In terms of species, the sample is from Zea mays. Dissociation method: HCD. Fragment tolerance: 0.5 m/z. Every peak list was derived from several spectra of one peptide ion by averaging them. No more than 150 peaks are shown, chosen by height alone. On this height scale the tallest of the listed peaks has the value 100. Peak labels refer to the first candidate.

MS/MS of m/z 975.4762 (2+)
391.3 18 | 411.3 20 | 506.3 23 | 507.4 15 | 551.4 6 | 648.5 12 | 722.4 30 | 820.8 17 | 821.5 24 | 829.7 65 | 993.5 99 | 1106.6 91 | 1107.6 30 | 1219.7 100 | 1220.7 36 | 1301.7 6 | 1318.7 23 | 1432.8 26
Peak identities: 391.3 [y3], 506.3 [y4], 722.4 [y6], 821.5 [y7], 993.5 [y9], 1106.6 [y10], 1219.7 [y11], 1318.7 [y12], 1432.8 [y13], 829.7 [y16++], 820.8 [y16-H2O++], 1107.6 [y10 13C], 1220.7 [y11 13C]
Top candidate: EYPGANVLLATVTDDESR
How sure: 0.99
Bonds covered: 10 of 17